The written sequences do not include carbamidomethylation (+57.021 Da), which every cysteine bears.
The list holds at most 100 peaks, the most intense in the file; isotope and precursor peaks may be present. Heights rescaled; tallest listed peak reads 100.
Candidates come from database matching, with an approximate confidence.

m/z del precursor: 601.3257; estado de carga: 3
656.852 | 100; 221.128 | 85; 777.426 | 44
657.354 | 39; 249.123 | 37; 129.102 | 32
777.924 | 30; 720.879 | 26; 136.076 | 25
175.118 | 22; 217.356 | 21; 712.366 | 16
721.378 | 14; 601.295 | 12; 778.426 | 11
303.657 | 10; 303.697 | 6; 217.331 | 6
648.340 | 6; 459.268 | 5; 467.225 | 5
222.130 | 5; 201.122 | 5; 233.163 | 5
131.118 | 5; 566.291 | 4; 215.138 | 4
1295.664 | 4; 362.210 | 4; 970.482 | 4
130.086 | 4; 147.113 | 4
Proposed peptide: TFIQPTQELREQGVR - 0.90
Modified residues: none
Monoisotopic mass: 1800.9482 Da
Matched intensity: 75%
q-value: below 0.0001
Protein match: Amidophosphoribosyltransferase (purF, A0AAX1K2K2)
Protein positions: 324-338
Taxon: Streptococcus mutans
Fragment assignments:
- 175.12: y1
- 221.13: a2
- 222.13: a2 isotope
- 249.12: b2
- 362.21: b3
- 459.27: y4
- 648.34: y11-NH3++
- 656.85: y11++
- 657.35: y11++ isotope
- 712.37: y12-NH3++
- 720.88: y12++
- 721.38: y12++ isotope
- 777.43: y13++
- 777.92: y13++ isotope
- 778.43: y13++ 2nd isotope
- 1295.66: y11-NH3

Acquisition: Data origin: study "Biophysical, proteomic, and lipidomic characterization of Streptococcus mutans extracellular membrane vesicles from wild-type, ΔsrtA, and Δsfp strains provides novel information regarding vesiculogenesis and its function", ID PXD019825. Species sampled: Streptococcus mutans serotype C. Experimental condition: material: cytoplasmic membrane; medium: Terleckyj defined medium; genotype: wild type. Protease: trypsin. The experiment used Q Exactive HF as its mass spectrometer.